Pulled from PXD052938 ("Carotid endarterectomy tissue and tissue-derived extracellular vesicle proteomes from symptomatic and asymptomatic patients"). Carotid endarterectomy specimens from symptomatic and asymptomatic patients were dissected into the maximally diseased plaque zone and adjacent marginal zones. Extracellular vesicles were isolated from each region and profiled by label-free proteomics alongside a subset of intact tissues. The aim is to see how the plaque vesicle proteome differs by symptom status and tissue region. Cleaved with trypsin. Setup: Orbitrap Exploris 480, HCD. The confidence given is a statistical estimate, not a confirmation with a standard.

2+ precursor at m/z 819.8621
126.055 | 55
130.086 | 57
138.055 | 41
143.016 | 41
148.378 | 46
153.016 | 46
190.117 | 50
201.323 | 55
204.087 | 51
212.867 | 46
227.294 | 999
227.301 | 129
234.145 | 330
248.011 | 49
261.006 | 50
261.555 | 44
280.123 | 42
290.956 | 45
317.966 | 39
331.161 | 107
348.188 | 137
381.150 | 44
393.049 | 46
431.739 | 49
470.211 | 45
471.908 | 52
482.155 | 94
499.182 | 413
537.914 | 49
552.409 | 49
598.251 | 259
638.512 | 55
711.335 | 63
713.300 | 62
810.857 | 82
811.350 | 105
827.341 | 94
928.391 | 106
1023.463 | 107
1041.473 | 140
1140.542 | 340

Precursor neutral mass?
Multiplying (m/z − 1.00728) by 2 gives a neutral mass of 1637.710 Da.

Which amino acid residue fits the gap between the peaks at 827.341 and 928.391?
Difference 101.050, in line with threonine (T) (residue mass 101.048).

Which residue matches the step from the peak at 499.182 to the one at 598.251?
The observed gap, 99.069, agrees with the residue mass of valine (V), 99.068.

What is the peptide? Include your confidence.
FNAHGDANTIVC(+47.98)NSK
Posterior probability: 0.90

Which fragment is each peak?
  234.145 y(2)
  348.188 y(3)
  499.182 y(4)
  598.251 y(5)
  711.335 y(6)
  470.211 b(4)
  713.300 b(7)
  827.341 b(8)
  928.391 b(9)
  1041.473 b(10)
  1140.542 b(11)
  130.086 y(1)-NH3
  331.161 y(3)-NH3
  482.155 y(4)-NH3
  1023.463 b(10)-H2O
  810.857 parent-H2O^2
  811.350 parent-NH3^2
  381.150 int AHGD

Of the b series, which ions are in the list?
b4, b7, b8, b9, b10 and b11.

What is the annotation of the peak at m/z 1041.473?
The ion b(10) accounts for m/z 1041.473: the first 10 residues (FNAHGDANTI), charge 1+.